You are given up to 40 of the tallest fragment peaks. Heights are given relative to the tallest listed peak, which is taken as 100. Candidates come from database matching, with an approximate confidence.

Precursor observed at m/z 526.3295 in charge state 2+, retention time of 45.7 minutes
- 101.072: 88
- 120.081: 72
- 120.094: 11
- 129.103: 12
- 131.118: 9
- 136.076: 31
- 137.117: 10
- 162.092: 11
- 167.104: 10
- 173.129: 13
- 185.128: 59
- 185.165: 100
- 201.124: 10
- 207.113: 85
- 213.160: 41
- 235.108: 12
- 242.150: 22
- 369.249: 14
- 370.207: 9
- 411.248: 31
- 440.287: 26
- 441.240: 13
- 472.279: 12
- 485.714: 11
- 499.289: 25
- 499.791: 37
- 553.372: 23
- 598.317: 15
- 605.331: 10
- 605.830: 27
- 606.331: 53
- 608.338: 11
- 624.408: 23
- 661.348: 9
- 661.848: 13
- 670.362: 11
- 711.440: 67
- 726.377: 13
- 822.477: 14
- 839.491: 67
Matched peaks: 185.128 [y1 +R(+10)]; 369.249 [y3 +AI]; 440.287 [y4 +A]; 553.372 [y5 +L]; 624.408 [y6 +A]; 711.440 [y7 +S]; 213.160 [b2 +VL]; 499.289 [b5 +QSA]; 822.477 [y8-NH3]; 411.248 [y8-H2O^2+]; 185.165 [a2]; 242.150 [int(LQ)]; 101.072 [imm Q]
Best hit: VLQSALAAIR(+10)
How sure: 0.99
Competing matches: -
PTMs: a heavy SILAC label on R10
Formula: C40[13C]6H84N10[15N]4O13
Explained intensity: 47%
Bonds covered: 7 of 9
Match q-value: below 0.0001
Source protein: Interleukin enhancer-binding factor 2 (ILF2, Q12905)
Position in protein: 197-206

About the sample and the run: Protease used: trypsin. These are HCD spectra acquired on Q Exactive.